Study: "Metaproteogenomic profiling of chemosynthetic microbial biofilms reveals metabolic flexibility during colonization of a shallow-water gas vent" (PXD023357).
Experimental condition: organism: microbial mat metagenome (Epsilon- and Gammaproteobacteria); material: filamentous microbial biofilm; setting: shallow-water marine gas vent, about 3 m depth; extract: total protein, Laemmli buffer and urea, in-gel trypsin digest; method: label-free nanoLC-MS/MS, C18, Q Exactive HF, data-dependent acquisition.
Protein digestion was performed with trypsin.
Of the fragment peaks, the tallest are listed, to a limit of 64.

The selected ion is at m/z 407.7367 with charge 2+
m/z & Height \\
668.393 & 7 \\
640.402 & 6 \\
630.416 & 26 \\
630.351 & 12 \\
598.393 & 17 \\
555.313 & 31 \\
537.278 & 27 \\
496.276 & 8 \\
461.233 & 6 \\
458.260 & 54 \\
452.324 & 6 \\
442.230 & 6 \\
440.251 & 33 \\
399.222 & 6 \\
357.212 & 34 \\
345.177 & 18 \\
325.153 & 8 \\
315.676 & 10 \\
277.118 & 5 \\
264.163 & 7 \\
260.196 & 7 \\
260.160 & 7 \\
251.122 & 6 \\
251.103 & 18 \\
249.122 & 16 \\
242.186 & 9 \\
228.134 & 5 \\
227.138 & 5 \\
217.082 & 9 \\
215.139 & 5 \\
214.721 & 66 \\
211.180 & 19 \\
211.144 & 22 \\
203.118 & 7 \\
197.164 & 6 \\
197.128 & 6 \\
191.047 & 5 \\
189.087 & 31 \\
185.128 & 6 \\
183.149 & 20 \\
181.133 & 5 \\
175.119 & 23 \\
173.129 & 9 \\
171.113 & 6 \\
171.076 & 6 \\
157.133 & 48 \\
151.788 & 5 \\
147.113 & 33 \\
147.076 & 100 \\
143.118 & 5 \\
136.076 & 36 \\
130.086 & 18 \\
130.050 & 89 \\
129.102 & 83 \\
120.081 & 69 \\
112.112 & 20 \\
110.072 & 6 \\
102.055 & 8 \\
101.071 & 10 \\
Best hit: SEKLPLQ
How sure: 45%
Other contenders: SEKLPIQ (prob. 45%)
The sequence fits with Ile and with Leu.
Neutral mass: 813.459 Da
What each peak is for the leading candidate:
ion	m/z
y1 +Q	147.076
y2 +L	260.160
y3 +P	357.212
y5 +KL	598.393
b2 +SE	217.082
b3 +K	345.177
b4 +L	458.260
b5 +P	555.313
b6 +L	668.393
y1-NH3	130.050
b4-H2O	440.251
a2	189.087
a6	640.402
parent-NH3++	399.222
internal KLPL	452.324
immonium Q	101.071
immonium E	102.055